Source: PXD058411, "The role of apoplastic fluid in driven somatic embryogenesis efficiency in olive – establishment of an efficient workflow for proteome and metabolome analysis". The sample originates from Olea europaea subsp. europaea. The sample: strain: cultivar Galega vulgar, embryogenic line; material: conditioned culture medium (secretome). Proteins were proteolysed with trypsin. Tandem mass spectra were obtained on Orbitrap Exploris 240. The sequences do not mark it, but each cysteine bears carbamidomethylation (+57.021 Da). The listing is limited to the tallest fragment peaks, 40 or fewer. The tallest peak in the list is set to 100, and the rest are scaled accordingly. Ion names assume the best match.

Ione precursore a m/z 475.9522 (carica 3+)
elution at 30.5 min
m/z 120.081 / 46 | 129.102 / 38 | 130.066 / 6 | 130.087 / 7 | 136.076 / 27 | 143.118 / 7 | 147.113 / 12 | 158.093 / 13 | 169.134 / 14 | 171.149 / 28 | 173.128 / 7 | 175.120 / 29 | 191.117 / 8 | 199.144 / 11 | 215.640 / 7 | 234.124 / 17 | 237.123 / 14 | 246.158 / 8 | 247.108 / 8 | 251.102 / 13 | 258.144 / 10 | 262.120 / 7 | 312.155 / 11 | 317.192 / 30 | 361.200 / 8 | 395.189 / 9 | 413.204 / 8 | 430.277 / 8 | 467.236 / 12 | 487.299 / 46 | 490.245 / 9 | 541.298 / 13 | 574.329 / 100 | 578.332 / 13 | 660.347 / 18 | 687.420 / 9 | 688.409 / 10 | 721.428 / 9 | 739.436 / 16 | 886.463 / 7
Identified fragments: y1 +R (175.120) | y2 +A (246.158) | y3 +A (317.192) | y4 +I (430.277) | y4^2 (215.640) | y5 +G (487.299) | y6 +S (574.329) | y7 +L (687.420) | b2 +VV (199.144) | b7 (739.436) | y1-NH3 (158.093) | y9-NH3 (886.463) | y11-H2O^2 (541.298) | b7-H2O (721.428) | a2 (171.149) | LSG internal (258.144) | PVD internal (312.155) | PVDT internal (413.204)
Likeliest peptide: VVKPVDTLSGIAAR
Conf.: 0.99
Formula: C63H112N18O19 | Precursor mass error: -0.2 ppm | Intensity explained: 54% | Bonds covered: 8 of 13 | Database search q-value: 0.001 | Precursor neutral mass: 1424.835 Da | Peptide ends: one end was not made by the enzyme | Order taken from the database: K3-T7